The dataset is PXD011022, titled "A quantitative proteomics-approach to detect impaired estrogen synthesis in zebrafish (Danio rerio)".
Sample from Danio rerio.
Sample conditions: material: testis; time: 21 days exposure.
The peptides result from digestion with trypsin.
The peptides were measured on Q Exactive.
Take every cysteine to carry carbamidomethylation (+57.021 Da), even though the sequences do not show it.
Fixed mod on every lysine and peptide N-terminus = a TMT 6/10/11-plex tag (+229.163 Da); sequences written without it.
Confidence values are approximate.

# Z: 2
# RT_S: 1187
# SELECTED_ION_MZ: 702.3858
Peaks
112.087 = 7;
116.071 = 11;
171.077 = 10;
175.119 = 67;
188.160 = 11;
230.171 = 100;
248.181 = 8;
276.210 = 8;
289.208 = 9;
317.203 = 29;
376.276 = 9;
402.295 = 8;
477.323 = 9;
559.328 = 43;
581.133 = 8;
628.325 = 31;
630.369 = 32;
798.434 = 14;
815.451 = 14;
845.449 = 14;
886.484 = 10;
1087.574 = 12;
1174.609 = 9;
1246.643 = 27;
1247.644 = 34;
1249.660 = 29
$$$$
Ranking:
1. SLEAANATLER (99%)
Elemental formula: C56[13C]4H103N16[15N]O21
Calculated monoisotopic mass: 1402.7619 Da
Precursor mass error: -3.5 ppm
Intensity explained: 61%
Neutral mass: 1402.757 Da
Stretches of unproven order: L2-E3, A5-N6, T8-E10
Labelled peaks: imm R-NH3 at 112.087, y1+ at 175.119, whole tag at 230.171, a1+ at 289.208, b1+ at 317.203, a2+ at 402.295, b3+ at 559.328, b4+ at 630.369, b6+ at 815.451, y8+ at 845.449, b7+ at 886.484, y10+ at 1087.574